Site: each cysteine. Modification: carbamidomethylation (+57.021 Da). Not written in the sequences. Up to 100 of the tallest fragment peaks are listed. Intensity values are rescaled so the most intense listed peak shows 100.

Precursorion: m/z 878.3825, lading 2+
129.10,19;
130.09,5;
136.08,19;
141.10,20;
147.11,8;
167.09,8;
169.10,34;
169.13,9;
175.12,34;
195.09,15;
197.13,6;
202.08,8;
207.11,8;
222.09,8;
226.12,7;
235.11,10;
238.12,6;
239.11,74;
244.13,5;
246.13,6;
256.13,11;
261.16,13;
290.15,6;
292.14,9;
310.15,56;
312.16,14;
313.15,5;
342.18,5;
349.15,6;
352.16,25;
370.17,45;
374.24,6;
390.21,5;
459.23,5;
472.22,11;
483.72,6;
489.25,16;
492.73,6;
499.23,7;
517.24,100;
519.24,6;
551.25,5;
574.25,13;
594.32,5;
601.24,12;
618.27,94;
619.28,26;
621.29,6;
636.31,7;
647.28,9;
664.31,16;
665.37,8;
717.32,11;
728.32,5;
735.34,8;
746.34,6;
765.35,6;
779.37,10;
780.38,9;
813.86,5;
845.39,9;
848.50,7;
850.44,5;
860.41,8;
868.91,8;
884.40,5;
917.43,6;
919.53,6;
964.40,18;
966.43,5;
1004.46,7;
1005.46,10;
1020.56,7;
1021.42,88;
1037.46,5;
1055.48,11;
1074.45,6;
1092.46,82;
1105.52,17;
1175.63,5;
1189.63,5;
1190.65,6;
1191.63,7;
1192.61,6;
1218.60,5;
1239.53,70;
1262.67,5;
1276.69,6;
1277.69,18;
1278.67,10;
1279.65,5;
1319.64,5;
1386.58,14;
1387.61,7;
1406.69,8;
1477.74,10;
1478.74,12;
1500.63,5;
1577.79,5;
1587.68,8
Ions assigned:
- y1, 175.12
- y2, 290.15
- y5, 618.27
- y8, 964.40
- y9, 1021.42
- y10, 1092.46
- y11, 1239.53
- y12, 1386.58
- y13, 1500.63
- y14, 1587.68
- b2, 169.10
- b3, 256.13
- b4, 370.17
- b5, 517.24
- b6, 664.31
- b7, 735.34
- y5-NH3, 601.24
- y10-H2O, 1074.45
- b3-H2O, 238.12
- b4-H2O, 352.16
- b5-H2O, 499.23
- b6-NH3, 647.28
- a2, 141.10
- a4, 342.18
- a5, 489.25
- a6, 636.31
- internal VP-CO, 169.13
- internal VP, 197.13
- internal SN, 202.08
- internal SNF, 349.15
Candidate: (+26)-AASNFFAGSCVPCADR (confidence 85%) or another sequence or form (confidence 15%)
PTMs: an acetaldehyde adduct on the N-terminus; Calculated monoisotopic mass: 1754.7505 Da; Intensity explained: 53%; Bonds covered: 10 of 15; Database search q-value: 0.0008; Measured neutral mass: 1754.750 Da; Residues the ladder does not order: A1-A2, S9-V11, P12-A14

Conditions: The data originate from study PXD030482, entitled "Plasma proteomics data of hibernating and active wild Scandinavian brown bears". The origin of the sample is Ursus arctos arctos. The sample: material: blood plasma (EDTA); extract: 50K MWCO filter permeate. Enzyme: trypsin. Setup: Q Exactive HF, HCD.